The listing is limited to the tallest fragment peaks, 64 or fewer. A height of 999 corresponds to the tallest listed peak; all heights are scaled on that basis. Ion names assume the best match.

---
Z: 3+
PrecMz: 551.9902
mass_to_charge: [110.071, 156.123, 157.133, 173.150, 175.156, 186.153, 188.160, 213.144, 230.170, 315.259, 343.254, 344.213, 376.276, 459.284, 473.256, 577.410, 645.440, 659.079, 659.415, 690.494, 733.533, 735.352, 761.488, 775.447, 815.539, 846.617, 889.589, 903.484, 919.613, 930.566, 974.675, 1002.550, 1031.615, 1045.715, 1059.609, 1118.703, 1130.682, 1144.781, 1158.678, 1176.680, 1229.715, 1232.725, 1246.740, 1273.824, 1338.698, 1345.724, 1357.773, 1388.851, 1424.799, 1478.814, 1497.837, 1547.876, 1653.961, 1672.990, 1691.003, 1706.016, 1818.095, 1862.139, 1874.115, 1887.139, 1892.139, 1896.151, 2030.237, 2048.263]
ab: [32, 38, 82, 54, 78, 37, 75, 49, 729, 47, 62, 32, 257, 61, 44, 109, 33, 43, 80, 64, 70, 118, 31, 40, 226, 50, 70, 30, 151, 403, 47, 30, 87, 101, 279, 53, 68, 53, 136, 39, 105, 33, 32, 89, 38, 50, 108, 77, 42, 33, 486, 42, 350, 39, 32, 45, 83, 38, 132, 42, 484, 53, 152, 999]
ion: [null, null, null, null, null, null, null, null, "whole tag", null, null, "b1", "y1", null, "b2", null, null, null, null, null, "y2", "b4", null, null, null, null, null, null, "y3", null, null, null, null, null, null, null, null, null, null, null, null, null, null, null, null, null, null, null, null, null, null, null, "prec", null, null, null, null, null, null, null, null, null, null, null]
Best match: [TMT6plex]-NEFDWK[TMT6plex]K[TMT6plex]
Probability correct: 0.90
PTMs: a TMT 6/10/11-plex tag on the N-terminus, a TMT 6/10/11-plex tag on K6 and a TMT 6/10/11-plex tag on K7 | Calculated monoisotopic mass: 1652.9495 Da | Explained intensity: 23% | Cleavages seen: 5 of 6 | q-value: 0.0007 | Organism: Homo sapiens | Observed mass: 1652.949 Da

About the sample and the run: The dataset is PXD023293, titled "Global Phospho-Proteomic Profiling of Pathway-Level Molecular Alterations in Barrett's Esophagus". Taxonomy: Homo sapiens. Conditions of this sample: material: esophageal biopsy; multiplexed: Barrett's esophagus, paired adjacent normal and non-Barrett's control biopsies. The digest was prepared with trypsin. The mass spectrometer used for acquisition was Q Exactive HF-X. Fragments with a clear isotope pattern were recalculated as singly charged ions.